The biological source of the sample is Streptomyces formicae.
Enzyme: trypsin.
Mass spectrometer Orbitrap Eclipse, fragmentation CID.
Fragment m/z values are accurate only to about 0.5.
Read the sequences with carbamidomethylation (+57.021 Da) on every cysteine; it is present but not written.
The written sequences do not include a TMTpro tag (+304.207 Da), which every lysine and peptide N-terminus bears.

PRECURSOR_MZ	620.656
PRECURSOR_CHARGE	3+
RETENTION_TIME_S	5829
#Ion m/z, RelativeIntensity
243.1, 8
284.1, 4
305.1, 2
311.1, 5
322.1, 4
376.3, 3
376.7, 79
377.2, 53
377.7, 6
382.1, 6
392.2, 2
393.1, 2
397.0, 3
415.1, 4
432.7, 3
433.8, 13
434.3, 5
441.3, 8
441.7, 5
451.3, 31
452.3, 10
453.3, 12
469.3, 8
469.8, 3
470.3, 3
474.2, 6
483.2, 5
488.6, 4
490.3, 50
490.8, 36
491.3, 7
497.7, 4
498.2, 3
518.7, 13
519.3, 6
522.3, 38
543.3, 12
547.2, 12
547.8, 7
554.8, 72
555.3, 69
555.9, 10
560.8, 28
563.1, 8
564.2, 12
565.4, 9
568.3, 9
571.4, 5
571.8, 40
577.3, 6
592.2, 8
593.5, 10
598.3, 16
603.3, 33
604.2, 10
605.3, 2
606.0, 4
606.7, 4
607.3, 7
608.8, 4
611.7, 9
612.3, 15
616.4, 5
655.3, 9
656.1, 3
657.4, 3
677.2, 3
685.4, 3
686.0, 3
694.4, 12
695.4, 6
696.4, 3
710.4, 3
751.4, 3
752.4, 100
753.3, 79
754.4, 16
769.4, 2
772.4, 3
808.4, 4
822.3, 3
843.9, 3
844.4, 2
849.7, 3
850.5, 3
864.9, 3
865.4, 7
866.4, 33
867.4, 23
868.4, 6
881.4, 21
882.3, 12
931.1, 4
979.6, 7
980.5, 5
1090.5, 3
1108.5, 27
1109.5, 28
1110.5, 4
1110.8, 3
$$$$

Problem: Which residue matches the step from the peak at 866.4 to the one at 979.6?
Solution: The gap equals 113.2 and corresponds to leucine or isoleucine (L/I), which has a residue mass of 113.1.

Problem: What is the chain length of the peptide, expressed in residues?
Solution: Its length is 13 residues.

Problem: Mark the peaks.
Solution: y2 = 322.1; y3 = 469.3; y4 = 598.3; y5 = 655.3; y6 = 752.4; y6^2+ = 376.7; y7 = 881.4; y7^2+ = 441.3; y8^2+ = 497.7; y9 = 1109.5; b3 = 694.4; b4 = 751.4; b5 = 866.4; b5^2+ = 433.8; b6 = 979.6; b6^2+ = 490.3; b7 = 1108.5; b7^2+ = 554.8; b8^2+ = 603.3; y2-NH3 = 305.1; y3-H2O = 451.3; b7-H2O = 1090.5; y5 isotope = 656.1; b3 isotope = 695.4; b5 isotope = 867.4; y7 isotope = 882.3; b6 isotope = 980.5; y9 isotope = 1110.5

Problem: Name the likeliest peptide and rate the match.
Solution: FLEGDLEPGEFFR (confidence 99%)

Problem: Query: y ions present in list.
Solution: y2, y3, y4, y5, y6, y7, y8 and y9.